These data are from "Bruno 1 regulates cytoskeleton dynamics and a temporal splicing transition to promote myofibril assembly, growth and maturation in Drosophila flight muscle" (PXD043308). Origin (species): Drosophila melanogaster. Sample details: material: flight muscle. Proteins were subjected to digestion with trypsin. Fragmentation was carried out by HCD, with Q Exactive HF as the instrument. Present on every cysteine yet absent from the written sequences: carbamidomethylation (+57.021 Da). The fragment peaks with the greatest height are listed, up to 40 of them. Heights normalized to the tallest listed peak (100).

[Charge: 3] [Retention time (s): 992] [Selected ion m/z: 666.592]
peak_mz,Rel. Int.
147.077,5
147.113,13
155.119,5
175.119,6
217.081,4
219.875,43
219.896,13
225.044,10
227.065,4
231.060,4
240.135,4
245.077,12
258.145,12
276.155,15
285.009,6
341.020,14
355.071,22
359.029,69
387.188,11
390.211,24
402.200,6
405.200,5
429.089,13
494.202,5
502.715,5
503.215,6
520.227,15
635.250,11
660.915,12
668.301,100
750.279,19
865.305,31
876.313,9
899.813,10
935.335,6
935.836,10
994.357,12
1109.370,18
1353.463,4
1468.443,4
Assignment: KASDKDDEDEDDDDEEK
Confidence in the match: confident
Elemental formula: C76H116N20O43; Monoisotopic mass: 1996.7505 Da; Residues whose order the peaks leave open: S3-D4, D7-E8
Fragment assignments: y_1 = 147.113, y_2-H2O = 258.145, y_2 = 276.155, y_3-H2O = 387.188, b_4 = 402.200, y_3 = 405.200, b_9-NH3^2+ = 494.202, b_9^2+ = 502.715, b_9^2+ M+1 = 503.215, y_4 = 520.227, y_5 = 635.250, precursor-NH3^3+ = 660.915, y_6 = 750.279, y_7 = 865.305, y_15^2+ = 899.813, y_16^2+ = 935.335, y_16^2+ M+1 = 935.836, y_8 = 994.357, y_9 = 1109.370, y_11 = 1353.463, y_12 = 1468.443